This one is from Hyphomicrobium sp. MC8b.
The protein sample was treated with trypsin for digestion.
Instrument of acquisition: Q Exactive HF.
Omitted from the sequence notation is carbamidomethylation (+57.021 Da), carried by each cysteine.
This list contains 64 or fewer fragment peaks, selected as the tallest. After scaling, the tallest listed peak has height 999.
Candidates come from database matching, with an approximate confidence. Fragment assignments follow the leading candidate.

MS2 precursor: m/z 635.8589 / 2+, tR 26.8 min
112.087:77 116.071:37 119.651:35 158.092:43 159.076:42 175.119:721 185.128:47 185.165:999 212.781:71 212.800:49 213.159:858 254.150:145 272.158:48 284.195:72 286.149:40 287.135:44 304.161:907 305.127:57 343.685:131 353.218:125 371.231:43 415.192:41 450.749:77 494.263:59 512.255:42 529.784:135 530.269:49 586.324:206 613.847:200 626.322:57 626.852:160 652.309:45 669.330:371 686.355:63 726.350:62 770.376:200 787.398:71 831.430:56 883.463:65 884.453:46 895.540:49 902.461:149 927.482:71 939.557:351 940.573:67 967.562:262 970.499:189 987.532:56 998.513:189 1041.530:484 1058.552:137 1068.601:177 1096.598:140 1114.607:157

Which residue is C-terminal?
Residue: arginine (R).

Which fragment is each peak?
112.087 → R-NH3 immonium
158.092 → y1-NH3
159.076 → internal AS
175.119 → y1
185.128 → internal LA
185.165 → a2
213.159 → b2
254.150 → internal LAS-H2O
272.158 → internal LAS
284.195 → b3
286.149 → y2-H2O
287.135 → y2-NH3
304.161 → y2
343.685 → y5++
353.218 → b4-H2O
371.231 → b4
415.192 → y3-H2O
450.749 → y7++
494.263 → y8++
529.784 → y9++
586.324 → y10++
626.852 → p-H2O++
669.330 → y5-NH3
686.355 → y5
770.376 → y6-NH3
787.398 → y6
883.463 → y7-NH3
939.557 → a9
967.562 → b9
970.499 → y8-NH3
987.532 → y8
1041.530 → y9-NH3
1058.552 → y9
1068.601 → a10
1096.598 → b10

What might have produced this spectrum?
* VLASLTPREER - 99%

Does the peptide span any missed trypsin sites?
1, C-terminal to R8.